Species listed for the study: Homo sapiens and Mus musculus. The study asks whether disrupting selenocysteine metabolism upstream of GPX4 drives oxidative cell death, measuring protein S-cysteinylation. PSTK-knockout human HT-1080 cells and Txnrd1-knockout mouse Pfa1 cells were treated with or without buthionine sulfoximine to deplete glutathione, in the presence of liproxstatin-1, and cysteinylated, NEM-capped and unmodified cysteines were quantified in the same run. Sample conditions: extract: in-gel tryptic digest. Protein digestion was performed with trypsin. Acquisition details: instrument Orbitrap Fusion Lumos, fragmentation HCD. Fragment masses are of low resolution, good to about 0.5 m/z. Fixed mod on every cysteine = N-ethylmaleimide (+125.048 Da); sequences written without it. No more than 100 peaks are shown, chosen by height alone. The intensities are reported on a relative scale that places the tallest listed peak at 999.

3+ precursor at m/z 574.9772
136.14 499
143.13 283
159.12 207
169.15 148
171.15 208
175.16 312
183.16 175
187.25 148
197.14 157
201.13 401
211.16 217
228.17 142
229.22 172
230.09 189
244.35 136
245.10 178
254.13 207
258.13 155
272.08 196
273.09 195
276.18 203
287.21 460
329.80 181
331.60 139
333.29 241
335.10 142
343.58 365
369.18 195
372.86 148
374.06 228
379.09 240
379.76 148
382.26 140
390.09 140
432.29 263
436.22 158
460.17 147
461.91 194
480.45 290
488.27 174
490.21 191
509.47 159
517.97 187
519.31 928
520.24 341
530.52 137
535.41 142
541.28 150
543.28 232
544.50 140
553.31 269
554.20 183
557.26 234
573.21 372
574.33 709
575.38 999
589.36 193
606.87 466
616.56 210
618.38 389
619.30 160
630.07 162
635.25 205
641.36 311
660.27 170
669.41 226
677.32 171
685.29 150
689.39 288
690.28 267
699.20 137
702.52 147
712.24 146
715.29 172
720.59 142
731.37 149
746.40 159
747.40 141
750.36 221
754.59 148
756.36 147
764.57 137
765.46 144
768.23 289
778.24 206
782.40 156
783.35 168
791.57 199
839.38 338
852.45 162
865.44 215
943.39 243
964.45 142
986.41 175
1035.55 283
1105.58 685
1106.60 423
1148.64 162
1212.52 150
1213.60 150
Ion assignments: 136.14 -> imm Y | 175.16 -> y1 | 201.13 -> a2 | 211.16 -> b2-H2O | 229.22 -> b2 | 333.29 -> y3 | 432.29 -> y4 | 436.22 -> b8^2 | 490.21 -> b4 | 517.97 -> b9^2 | 519.31 -> y5 | 520.24 -> y5 isotope | 553.31 -> b10^2 or y11^2 | 618.38 -> y6 or b5 | 689.39 -> y7 | 746.40 -> b14^2 | 791.57 -> y15^2 | 852.45 -> y8 | 1105.58 -> y11 or b10
Sequence: [+42.0106]-VSNFKPGVYAVSVTGR
Certainty: 0.90
Competing matches: nothing close
Modifications: acetylation on the N-terminus; Molecular formula: C78H123N21O23; Calculated monoisotopic mass: 1721.9101 Da; Mass error: -0.2 ppm; Explained intensity: 26%; Cleavages seen: 10 of 15; Observed mass: 1721.910 Da; Order taken from the database: N3-F4, K5-V8, A10-V11